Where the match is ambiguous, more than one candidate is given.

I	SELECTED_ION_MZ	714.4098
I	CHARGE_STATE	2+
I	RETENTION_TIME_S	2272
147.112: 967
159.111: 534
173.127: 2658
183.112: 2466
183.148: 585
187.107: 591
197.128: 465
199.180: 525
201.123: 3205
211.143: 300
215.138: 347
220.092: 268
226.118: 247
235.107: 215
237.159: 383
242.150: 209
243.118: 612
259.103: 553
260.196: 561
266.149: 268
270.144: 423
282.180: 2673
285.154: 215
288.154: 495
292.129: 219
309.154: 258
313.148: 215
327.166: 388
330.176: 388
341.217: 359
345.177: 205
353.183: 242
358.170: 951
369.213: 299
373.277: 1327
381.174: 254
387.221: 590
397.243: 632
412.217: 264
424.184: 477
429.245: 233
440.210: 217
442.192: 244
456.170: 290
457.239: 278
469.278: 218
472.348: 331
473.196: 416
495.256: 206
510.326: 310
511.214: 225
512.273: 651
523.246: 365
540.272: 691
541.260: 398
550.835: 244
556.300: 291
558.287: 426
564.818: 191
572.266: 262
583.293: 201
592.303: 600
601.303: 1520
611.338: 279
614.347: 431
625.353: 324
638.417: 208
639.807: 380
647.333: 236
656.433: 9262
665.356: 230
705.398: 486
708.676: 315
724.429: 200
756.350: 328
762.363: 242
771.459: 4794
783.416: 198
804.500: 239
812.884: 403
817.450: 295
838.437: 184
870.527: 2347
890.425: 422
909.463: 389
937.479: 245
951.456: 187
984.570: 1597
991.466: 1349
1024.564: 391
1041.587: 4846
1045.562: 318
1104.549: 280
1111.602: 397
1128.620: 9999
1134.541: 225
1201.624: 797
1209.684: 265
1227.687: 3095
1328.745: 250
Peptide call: VTVSGNVDPSVLIK
How sure: secure, 99%
Modifications: none
Chemical formula: C63H110N16O21
Monoisotopic mass: 1426.8031 Da
Cleavages seen: 12 of 13
Observed mass: 1426.805 Da
Stretches of unproven order: P9-S10
What each peak is: 147.112: y1; 159.111: internal-VS-CO; 173.127: a2; 183.112: b2-H2O; 187.107: internal-VS; 201.123: b2; 259.103: internal-SGN; 260.196: y2; 270.144: internal-TVS-H2O; 282.180: b3-H2O; 288.154: internal-TVS; 345.177: internal-TVSG; 358.170: internal-VSGN; 369.213: b4-H2O; 373.277: y3; 387.221: b4; 397.243: internal-PSVL; 472.348: y4; 510.326: internal-PSVLI; 540.272: b6-H2O; 541.260: b6-NH3; 556.300: y11-NH3²⁺; 558.287: b6; 564.818: y11²⁺; 614.347: y12²⁺; 638.417: y6-H2O; 656.433: y6; 705.398: parent-H2O²⁺; 771.459: y7; 870.527: y8; 984.570: y9; 1024.564: y10-NH3; 1041.587: y10; 1111.602: y11-NH3; 1128.620: y11; 1209.684: y12-H2O; 1227.687: y12; 1328.745: y13

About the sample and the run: Origin (species): Arabidopsis thaliana. Sample details: material: cell suspension culture; extract: GSrhino affinity purification, on-bead digest. The digesting enzyme was trypsin. Instrument for these spectra: Q Exactive.